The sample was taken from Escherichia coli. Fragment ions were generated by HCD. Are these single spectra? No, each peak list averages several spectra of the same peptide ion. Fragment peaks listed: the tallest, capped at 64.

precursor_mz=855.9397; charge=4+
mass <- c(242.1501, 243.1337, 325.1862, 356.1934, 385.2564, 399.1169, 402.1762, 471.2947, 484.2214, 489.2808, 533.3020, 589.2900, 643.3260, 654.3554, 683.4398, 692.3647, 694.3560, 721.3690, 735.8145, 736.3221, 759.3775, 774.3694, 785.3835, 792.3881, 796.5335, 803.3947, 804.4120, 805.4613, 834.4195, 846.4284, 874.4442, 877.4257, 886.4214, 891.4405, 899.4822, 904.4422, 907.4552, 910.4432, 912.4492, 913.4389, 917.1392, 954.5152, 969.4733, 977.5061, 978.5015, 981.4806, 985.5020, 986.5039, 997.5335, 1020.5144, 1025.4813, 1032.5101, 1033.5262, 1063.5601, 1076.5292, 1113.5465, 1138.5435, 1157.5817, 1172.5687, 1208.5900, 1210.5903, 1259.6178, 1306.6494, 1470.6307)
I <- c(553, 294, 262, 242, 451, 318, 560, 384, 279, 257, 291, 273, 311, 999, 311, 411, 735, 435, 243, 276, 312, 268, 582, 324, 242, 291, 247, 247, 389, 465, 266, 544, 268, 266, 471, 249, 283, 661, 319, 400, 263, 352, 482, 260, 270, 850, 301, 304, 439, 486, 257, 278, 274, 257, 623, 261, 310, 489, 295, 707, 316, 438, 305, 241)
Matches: {"TNWLASPPLVVAYALAGNM(ox)NINLASEPIGHDR": "90%"}
Modifications: oxidation on M19 | Matched intensity: 28% | Backbone bonds with an ion: 8 of 31 | Species: Escherichia coli | Residues whose order the peaks leave open: T1-W3, L4-A14, L15-A16, G17-I21, N22-L23, S25-E26, P27-I28, G29-R32
Peaks accounted for: internal-LAG 242.15 | internal-LAGN 356.19 | b3 402.18 | y4 484.22 | y6 694.36 | y16^2+ 877.43 | y17-NH3^2+ 904.44 | y8 910.44 | y18^2+ 969.47 | y9 981.48 | y10-H2O 1076.53 | y21-NH3^2+ 1113.55 | y11 1208.59